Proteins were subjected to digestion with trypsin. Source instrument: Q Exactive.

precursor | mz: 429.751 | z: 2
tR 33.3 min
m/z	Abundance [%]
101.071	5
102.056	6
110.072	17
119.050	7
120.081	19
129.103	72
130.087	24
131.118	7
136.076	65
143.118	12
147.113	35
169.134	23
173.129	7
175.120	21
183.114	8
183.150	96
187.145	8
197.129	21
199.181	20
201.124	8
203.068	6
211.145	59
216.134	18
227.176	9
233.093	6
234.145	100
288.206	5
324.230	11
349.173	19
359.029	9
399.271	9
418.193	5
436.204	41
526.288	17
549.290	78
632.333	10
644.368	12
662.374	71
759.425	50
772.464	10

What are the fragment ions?
234.145 is y(2), 183.150 is internal-PL-28, 549.290 is y(5), 129.103 is y(1)-18, 662.374 is y(6), 211.145 is internal-PL, 759.425 is y(7), 436.204 is y(4), 147.113 is y(1), 130.087 is y(1)-17, 169.134 is a(2), 197.129 is b(2), 199.181 is internal-LL-28, 349.173 is y(3), 216.134 is y(2)-18, 526.288 is internal-PLLSD, 644.368 is y(6)-18, 324.230 is internal-PLL, 227.176 is internal-LL, 183.114 is internal-LS-18, 201.124 is internal-LS, 173.129 is internal-LS-28, 203.068 is internal-SD, 418.193 is y(4)-18

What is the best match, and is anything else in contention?
VPLLSDSK
Match probability: 0.99

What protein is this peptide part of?
Phenylalanine--tRNA ligase beta subunit (pheT, A0AA87NP38, Treponema medium), residues 213 to 220.

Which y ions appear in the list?
y1, y2, y3, y4, y5, y6 and y7.

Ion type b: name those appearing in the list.
b2.